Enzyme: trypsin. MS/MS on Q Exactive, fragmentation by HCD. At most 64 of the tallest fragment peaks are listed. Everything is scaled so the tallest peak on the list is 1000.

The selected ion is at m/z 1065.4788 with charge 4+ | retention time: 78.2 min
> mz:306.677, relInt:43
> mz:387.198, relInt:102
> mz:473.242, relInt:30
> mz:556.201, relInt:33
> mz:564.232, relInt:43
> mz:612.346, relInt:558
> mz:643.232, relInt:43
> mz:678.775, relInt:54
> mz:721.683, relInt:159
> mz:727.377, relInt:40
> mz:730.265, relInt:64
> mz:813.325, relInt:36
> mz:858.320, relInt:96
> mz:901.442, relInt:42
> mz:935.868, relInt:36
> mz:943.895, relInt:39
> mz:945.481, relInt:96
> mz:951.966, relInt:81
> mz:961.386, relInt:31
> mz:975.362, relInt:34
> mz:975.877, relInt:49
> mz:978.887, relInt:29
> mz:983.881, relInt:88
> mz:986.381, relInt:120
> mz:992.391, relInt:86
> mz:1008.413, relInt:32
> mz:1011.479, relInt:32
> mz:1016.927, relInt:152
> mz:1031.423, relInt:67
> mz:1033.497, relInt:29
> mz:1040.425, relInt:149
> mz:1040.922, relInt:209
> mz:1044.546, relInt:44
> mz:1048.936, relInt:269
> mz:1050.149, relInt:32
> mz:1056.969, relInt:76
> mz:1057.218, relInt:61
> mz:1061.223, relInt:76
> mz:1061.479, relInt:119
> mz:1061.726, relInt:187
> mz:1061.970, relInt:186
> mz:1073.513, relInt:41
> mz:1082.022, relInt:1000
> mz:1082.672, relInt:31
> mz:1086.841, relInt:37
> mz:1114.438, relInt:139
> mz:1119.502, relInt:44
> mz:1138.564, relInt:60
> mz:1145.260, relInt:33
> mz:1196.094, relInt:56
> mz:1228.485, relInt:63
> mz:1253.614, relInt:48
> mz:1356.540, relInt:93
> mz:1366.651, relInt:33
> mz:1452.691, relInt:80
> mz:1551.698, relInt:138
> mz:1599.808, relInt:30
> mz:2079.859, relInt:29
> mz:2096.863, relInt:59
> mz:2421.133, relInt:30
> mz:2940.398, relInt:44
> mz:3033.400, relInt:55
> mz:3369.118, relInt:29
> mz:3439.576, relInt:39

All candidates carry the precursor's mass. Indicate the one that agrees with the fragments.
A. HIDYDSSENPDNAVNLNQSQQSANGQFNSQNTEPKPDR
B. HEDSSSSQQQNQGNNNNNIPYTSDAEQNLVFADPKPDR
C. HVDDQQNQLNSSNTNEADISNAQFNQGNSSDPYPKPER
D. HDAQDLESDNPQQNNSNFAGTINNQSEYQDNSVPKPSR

Answer: B

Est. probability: 99%
Identified fragments: 387.198 (y3 +PDR), 612.346 (y5 +PK), 306.677 (y5++), 727.377 (y6 +D), 945.481 (y8 +FA), 473.242 (y8++), 1044.546 (y9 +V), 1599.808 (y14), 901.442 (y16++ +SD), 951.966 (y17++ +T), 1033.497 (y18++ +Y), 1082.022 (y19++ +P), 721.683 (y19+++), 1138.564 (y20++ +I), 1366.651 (y24++), 556.201 (b5), 643.232 (b6 +S), 730.265 (b7 +S), 858.320 (b8 +Q), 986.381 (b9 +Q), 1114.438 (b10 +Q), 1228.485 (b11 +N), 1356.540 (b12 +Q), 678.775 (b12++), 992.391 (b18++), 2096.863 (b19 +I), 1048.936 (b19++), 1073.513 (y19-NH3++), 983.881 (b18-NH3++), 1040.425 (b19-NH3++), 1061.223 (parent-NH3++++), 564.232 (int. PYTSD), 1040.922 (b19-NH3++ isotope), 1061.479 (parent-NH3++++ isotope), 1061.726 (parent-NH3++++ 2nd isotope), 1061.970 (parent-NH3++++ 3rd isotope)